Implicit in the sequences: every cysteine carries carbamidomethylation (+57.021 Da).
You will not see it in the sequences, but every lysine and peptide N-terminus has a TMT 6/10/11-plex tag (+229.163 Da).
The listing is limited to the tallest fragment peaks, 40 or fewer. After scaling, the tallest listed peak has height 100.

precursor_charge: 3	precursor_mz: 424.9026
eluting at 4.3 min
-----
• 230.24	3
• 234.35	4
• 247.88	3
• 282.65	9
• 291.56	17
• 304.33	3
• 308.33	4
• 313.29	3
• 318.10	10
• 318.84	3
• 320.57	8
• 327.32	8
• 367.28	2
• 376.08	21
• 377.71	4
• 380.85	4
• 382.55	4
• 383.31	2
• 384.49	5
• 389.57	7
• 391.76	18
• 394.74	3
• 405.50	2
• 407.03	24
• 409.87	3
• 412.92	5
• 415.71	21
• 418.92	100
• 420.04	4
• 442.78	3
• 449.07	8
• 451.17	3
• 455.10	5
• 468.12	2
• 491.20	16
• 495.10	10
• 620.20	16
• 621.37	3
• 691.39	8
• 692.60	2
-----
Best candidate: QHSAEDK (prob. 0.90)
Error: -1.2 ppm
Explained intensity: 62%
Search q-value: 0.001
Organism: Mus musculus
Observed mass: 1271.686 Da
Residues the ladder does not order: Q1-H2
Matched peaks: 418.92 = precursor-H2O^3+; 376.08 = y1; 391.76 = b5^2+; 291.56 = b3^2+; 491.20 = y2; 620.20 = y3; 318.10 = b4-H2O^2+; 495.10 = b2; 449.07 = b6^2+ or y6-H2O^2+; 691.39 = y4; 389.57 = y5^2+; 621.37 = y3 isotope

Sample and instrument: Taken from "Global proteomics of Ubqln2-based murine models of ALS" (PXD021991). Organisms in this study: Homo sapiens and Mus musculus. Sample details: material: hippocampus; tmt channels: Ubqln2 knockout and wild type littermates mixed; method: TMT10-plex SPS-MS3, Orbitrap Fusion; fraction: 8. The digestion used trypsin. The method of fragmentation was CID. MS2 resolution: low (0.5 m/z tolerance).